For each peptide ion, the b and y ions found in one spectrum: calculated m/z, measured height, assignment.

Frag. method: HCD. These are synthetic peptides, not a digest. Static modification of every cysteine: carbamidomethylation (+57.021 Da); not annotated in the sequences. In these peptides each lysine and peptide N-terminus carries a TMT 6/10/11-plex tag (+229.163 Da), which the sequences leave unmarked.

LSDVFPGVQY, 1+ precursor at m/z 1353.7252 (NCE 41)
343.254: 8 "b1"
430.286: 6 "b2"
545.313: 100 "b3"
644.382: 11 "b4"
791.450: 4 "b5"
945.524: 1 "b7"

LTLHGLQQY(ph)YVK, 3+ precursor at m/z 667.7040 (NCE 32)
343.254: 11 "b1"
347.726: 28 "b4^2"
376.237: 75 "b5^2"
376.276: 100 "y1"
432.779: 40 "b6^2"
444.302: 14 "b2"
475.344: 62 "y2"
496.808: 73 "b7^2"
505.251: 10 "y5^2"
557.386: 42 "b3"
560.837: 27 "b8^2"
569.281: 9 "y6^2"
638.407: 70 "y3"
654.334: 5 "y8^2"
682.352: 34 "b9^2"
694.445: 33 "b4"
751.466: 20 "b5"
763.884: 9 "b10^2"
864.550: 30 "b6"
881.437: 43 "y4"
1009.496: 13 "y5"

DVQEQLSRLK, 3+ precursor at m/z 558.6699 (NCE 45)
323.234: 3 "y3^2"
345.197: 100 "b1"
366.750: 5 "y4^2"
376.276: 76 "y1"
423.292: 4 "y5^2"
444.266: 59 "b2"
487.321: 20 "y6^2"
489.360: 47 "y2"
551.843: 4 "y7^2"
572.324: 53 "b3"
593.325: 8 "b8^2"
615.872: 6 "y8^2"
649.867: 1 "b9^2"
665.406: 22 "y9^2"
701.367: 32 "b4"
732.493: 3 "y4"
829.425: 17 "b5"
845.577: 3 "y5"
942.509: 4 "b6"
973.636: 2 "y6"
1029.541: 3 "b7"
1102.678: 3 "y7"
1230.737: 1 "y8"

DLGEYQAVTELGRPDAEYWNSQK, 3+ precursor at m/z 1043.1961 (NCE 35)
345.197: 100 "b1"
376.276: 50 "y1"
458.281: 25 "b2"
504.334: 15 "y2"
515.303: 18 "b3"
591.366: 22 "y3"
644.345: 50 "b4"
705.409: 18 "y4"
807.409: 18 "b5"
831.438: 12 "b13^2"
840.421: 2 "y12^2"
891.489: 12 "y5"
896.963: 12 "y13^2"
935.467: 22 "b6"
937.478: 38 "b15^2"
1006.504: 22 "b7"
1012.008: 5 "y15^2"
1037.518: 25 "b17^2"
1054.552: 10 "y6"
1061.542: 2 "y16^2"
1097.061: 5 "y17^2"
1105.573: 15 "b8"
1161.090: 2 "y18^2"
1183.594: 2 "y7"
1206.620: 5 "b9"
1242.621: 8 "y19^2"
1254.632: 20 "y8"
1269.111: 2 "b20^2"
1335.663: 10 "b10"
1376.656: 2 "b22^2"
1392.196: 8 "y22^2"
1448.747: 2 "b11"
1466.711: 10 "y10"

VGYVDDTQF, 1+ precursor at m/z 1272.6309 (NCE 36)
329.239: 55 "b1"
386.260: 73 "b2"
549.323: 100 "b3"
648.392: 25 "b4"
763.419: 50 "b5"
878.446: 85 "b6"
979.493: 8 "b7"
1107.552: 4 "b8"

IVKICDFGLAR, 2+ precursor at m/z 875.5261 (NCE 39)
175.119: 49 "y1"
246.156: 7 "y2"
343.254: 48 "b1"
359.240: 2 "y3"
416.262: 10 "y4"
442.323: 22 "b2"
563.330: 100 "y5"
594.365: 25 "b6^2"
667.899: 5 "b7^2"
678.357: 6 "y6"
696.410: 9 "b8^2"
752.952: 3 "b9^2"
799.581: 13 "b3"
838.388: 4 "y7"
912.665: 3 "b4"
951.472: 7 "y8"
1072.695: 2 "b5"
1187.722: 9 "b6"
1308.730: 4 "y9"
1391.812: 4 "b8"
1407.798: 7 "y10"

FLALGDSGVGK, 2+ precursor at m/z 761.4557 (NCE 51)
376.276: 6 "y1"
377.239: 100 "b1"
433.297: 17 "y2"
490.323: 51 "b2"
532.366: 2 "y3"
561.360: 25 "b3"
589.387: 3 "y4"
674.444: 4 "b4"
676.419: 5 "y5"
731.465: 1 "b5"
846.492: 5 "b6"
848.468: 1 "y7"

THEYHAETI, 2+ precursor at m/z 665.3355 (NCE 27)
233.150: 6 "y2"
331.218: 2 "b1"
362.192: 2 "y3"
433.229: 2 "y4"
449.224: 31 "b5^2"
468.277: 3 "b2"
484.743: 37 "b6^2"
549.264: 100 "b7^2"
570.288: 6 "y5"
597.319: 11 "b3"
599.788: 49 "b8^2"
733.352: 3 "y6"
760.383: 11 "b4"
897.442: 10 "b5"
968.479: 3 "b6"

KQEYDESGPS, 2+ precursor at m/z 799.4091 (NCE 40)
203.103: 71 "y2"
260.124: 12 "y3"
561.813: 100 "b5^2"
587.428: 17 "b1"
626.335: 26 "b6^2"
669.851: 12 "b7^2"
698.361: 12 "b8^2"
715.487: 5 "b2"
844.529: 10 "b3"
1007.593: 3 "b4"
1122.620: 17 "b5"
1251.662: 4 "b6"

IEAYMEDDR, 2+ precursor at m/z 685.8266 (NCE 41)
175.119: 100 "y1"
290.146: 90 "y2"
343.254: 23 "b1"
405.173: 10 "y3"
472.297: 48 "b2"
534.215: 3 "y4"
543.334: 41 "b3"
665.256: 2 "y5"
706.397: 28 "b4"
828.319: 4 "y6"
837.438: 7 "b5"
899.356: 11 "y7"
966.480: 3 "b6"
1028.399: 6 "y8"
1081.507: 4 "b7"

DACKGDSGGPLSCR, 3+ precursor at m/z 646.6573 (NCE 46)
175.119: 63 "y1"
335.150: 16 "y2"
345.197: 72 "b1"
416.234: 24 "b2"
422.182: 17 "y3"
467.265: 17 "b4^2"
495.776: 7 "b5^2"
535.266: 4 "y4"
553.289: 57 "b6^2"
576.265: 21 "b3"
596.805: 9 "b7^2"
625.316: 30 "b8^2"
632.318: 15 "y5"
653.827: 77 "b9^2"
681.854: 3 "y11^2"
689.340: 11 "y6"
702.353: 8 "b10^2"
746.361: 19 "y7"
758.895: 3 "b11^2"
761.869: 4 "y12^2"
797.387: 7 "y13^2"
833.393: 100 "y8"
948.420: 18 "y9"
1005.442: 19 "y10"
1249.625: 2 "b8"

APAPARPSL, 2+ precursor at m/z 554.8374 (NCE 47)
132.102: 3 "y1"
219.134: 15 "y2"
301.207: 93 "b1"
316.187: 39 "y3"
320.692: 3 "y6^2"
397.248: 12 "b6^2"
398.260: 17 "b2"
445.774: 2 "b7^2"
469.297: 100 "b3"
472.288: 5 "y4"
489.290: 2 "b8^2"
543.325: 4 "y5"
566.350: 2 "b4"
637.387: 18 "b5"
640.378: 22 "y6"
711.415: 7 "y7"
808.468: 44 "y8"

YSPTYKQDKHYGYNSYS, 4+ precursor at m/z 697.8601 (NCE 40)
106.050: 10 "y1"
269.113: 16 "y2"
393.234: 24 "b1"
480.266: 40 "b2"
599.847: 20 "b6^2"
600.348: 100 "b9^3"
646.035: 85 "b10^3"
663.877: 6 "b7^2"
678.366: 14 "b4"
700.389: 13 "b11^3"
719.396: 22 "b12^3"
721.390: 65 "b8^2"
773.751: 10 "b13^3"
811.765: 20 "b14^3"
840.776: 3 "b15^3"
841.429: 6 "b5"
900.019: 2 "b9^2"
1160.122: 2 "b13^2"
1441.773: 2 "b8"